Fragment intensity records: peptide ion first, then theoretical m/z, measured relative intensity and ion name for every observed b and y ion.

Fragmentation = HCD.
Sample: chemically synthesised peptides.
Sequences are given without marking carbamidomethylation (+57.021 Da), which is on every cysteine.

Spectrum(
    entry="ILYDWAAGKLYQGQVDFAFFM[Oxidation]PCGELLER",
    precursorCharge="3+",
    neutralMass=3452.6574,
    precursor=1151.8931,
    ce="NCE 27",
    peakList=[(175.119, 0.066, "y1"), (227.175, 0.130, "b2"), (304.162, 0.071, "y2"), (390.239, 0.031, "b3"), (417.246, 0.067, "y3"), (487.242, 0.198, "y8++"), (505.266, 0.062, "b4"), (530.330, 0.065, "y4"), (560.760, 0.067, "y9++"), (634.294, 0.029, "y10++"), (659.372, 0.018, "y5"), (691.345, 0.052, "b5"), (707.828, 0.036, "y11++"), (711.874, 0.011, "b12++"), (716.394, 0.076, "y6"), (740.385, 0.010, "b13++"), (743.347, 0.017, "y12++"), (762.382, 0.081, "b6"), (804.414, 0.050, "b14++"), (816.881, 0.011, "y13++"), (833.419, 0.074, "b7"), (853.949, 0.026, "b15++"), (876.424, 0.051, "y7"), (890.441, 0.025, "b8"), (911.462, 0.081, "b16++"), (973.477, 1.000, "y8"), (984.996, 0.024, "b17++"), (1018.536, 0.042, "b9"), (1020.515, 0.061, "b18++"), (1094.049, 0.015, "b19++"), (1120.513, 0.247, "y9"), (1267.581, 0.235, "y10"), (1294.683, 0.054, "b11"), (1311.130, 0.014, "y22++"), (1346.649, 0.017, "y23++"), (1382.167, 0.017, "y24++"), (1414.649, 0.181, "y11"), (1422.742, 0.076, "b12"), (1485.687, 0.076, "y12"), (1607.822, 0.014, "b14"), (1632.755, 0.027, "y13"), (1706.890, 0.013, "b15"), (1747.782, 0.030, "y14")]
)

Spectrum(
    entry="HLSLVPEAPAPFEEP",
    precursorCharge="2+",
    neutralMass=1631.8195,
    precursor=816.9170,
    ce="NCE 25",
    peakList=[(116.071, 0.310, "y1"), (251.150, 0.058, "b2"), (338.182, 0.038, "b3"), (451.266, 0.083, "b4"), (521.224, 0.043, "y4"), (550.335, 1.000, "b5"), (556.809, 0.040, "b11++"), (618.277, 0.378, "y5"), (694.864, 0.065, "b13++"), (776.430, 0.076, "b7"), (786.367, 0.173, "y7"), (847.467, 0.444, "b8"), (857.404, 0.068, "y8"), (1015.557, 0.861, "b10"), (1083.499, 0.399, "y10"), (1259.678, 0.125, "b12"), (1388.721, 0.161, "b13"), (1517.763, 0.159, "b14")]
)

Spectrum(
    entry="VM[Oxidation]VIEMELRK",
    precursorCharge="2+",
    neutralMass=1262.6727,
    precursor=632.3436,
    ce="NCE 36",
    peakList=[(147.113, 0.630, "y1"), (247.111, 0.978, "b2"), (346.180, 0.202, "b3"), (676.381, 0.423, "y5"), (805.424, 0.719, "y6"), (918.508, 1.000, "y7"), (961.473, 0.141, "b8"), (1017.576, 0.915, "y8")]
)

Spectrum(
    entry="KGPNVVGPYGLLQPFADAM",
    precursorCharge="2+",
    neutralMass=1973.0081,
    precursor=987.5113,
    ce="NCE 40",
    peakList=[(150.058, 0.395, "y1"), (186.124, 0.121, "b2"), (221.095, 0.413, "y2"), (283.176, 0.106, "b3"), (407.159, 0.105, "y4"), (485.261, 0.191, "b10++"), (496.288, 0.543, "b5"), (595.356, 0.784, "b6"), (651.281, 0.612, "y6"), (652.378, 0.561, "b7"), (912.494, 0.179, "b9"), (969.515, 1.000, "b10"), (1082.599, 0.969, "b11"), (1195.683, 0.383, "b12"), (1323.742, 0.417, "b13")]
)

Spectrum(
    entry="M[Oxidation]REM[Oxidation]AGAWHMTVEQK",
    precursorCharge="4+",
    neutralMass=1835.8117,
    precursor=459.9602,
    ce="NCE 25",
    peakList=[(147.113, 0.096, "y1"), (217.097, 0.032, "b3++"), (275.171, 0.121, "y2"), (290.615, 0.425, "b4++"), (326.133, 0.082, "b5++"), (390.162, 0.019, "b7++"), (396.194, 0.036, "y10+++"), (404.214, 0.034, "y3"), (419.873, 0.024, "y11+++"), (433.186, 0.189, "b3"), (436.718, 0.186, "y7++"), (503.282, 0.061, "y4"), (529.758, 0.275, "y8++"), (551.732, 0.026, "b9++"), (563.933, 0.156, "y14+++"), (565.277, 0.316, "y9++"), (580.222, 0.141, "b4"), (593.787, 1.000, "y10++"), (604.330, 0.208, "y5"), (629.306, 0.551, "y11++"), (667.776, 0.032, "b11++"), (735.371, 0.193, "y6"), (781.831, 0.021, "b13++"), (872.429, 0.072, "y7")]
)

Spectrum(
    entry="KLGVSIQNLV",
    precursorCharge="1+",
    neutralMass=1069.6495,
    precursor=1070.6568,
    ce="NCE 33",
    peakList=[(231.170, 0.038, "y2"), (242.186, 0.084, "b2"), (299.208, 0.084, "b3"), (345.213, 0.042, "y3"), (398.276, 0.451, "b4"), (473.272, 0.167, "y4"), (485.308, 0.400, "b5"), (598.392, 1.000, "b6"), (673.388, 0.062, "y6"), (726.451, 0.686, "b7"), (829.478, 0.039, "y8"), (840.494, 0.619, "b8"), (942.562, 0.060, "y9"), (953.578, 0.866, "b9")]
)